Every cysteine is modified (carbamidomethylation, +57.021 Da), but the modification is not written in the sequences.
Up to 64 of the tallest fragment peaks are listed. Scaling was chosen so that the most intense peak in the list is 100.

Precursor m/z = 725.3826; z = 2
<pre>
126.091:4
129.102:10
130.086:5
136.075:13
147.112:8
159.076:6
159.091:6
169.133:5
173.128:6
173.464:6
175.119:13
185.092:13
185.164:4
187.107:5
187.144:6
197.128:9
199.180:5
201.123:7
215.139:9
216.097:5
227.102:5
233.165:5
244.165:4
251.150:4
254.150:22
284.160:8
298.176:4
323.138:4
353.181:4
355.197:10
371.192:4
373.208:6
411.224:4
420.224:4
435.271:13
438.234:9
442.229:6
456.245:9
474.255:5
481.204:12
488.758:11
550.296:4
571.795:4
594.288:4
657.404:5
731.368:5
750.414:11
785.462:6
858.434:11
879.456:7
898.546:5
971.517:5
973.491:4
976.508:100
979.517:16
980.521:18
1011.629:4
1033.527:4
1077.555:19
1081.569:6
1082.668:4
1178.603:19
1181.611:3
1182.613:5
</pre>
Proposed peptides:
1. ASLTTPESLDLFR: 0.99
Chemical formula: C64H104N16O22 | Theoretical neutral mass: 1448.7511 Da | Precursor mass error: -0.3 ppm | Share of listed intensity explained: 53% | Backbone bonds with an ion: 9 of 12 | Precursor neutral mass: 1448.751 Da | Order not shown by the fragments: A1-S2, S8-L9, L11-F12
What each peak is: {"b2": 159.076, "internal-SL-CO": 173.128, "y1": 175.119, "internal-LT-CO": 187.144, "internal-LT-H2O": 197.128, "internal-SL": 201.123, "internal-LT": 215.139, "internal-PE": 227.102, "a3": 244.165, "b3-H2O": 254.150, "b4-H2O": 355.197, "b4": 373.208, "y3": 435.271, "b5-H2O": 456.245, "b5": 474.255, "y8 2+": 488.758, "y4": 550.296, "y6": 750.414, "y7": 879.456, "y8": 976.508, "y9": 1077.555, "y10": 1178.603}

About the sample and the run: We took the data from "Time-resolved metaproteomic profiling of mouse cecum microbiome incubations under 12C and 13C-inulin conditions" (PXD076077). Mouse cecal microbial communities were incubated anaerobically in diluted medium with inulin, either unlabeled or uniformly 13C-labeled, to trace substrate assimilation into proteins by proteomic stable isotope probing. Samples were taken over a 24-hour time course (0–24 h) with biological replicates and analysed by label-free metaproteomics. Enzyme: trypsin. Instrument used: Orbitrap Fusion. Fragmentation used: HCD.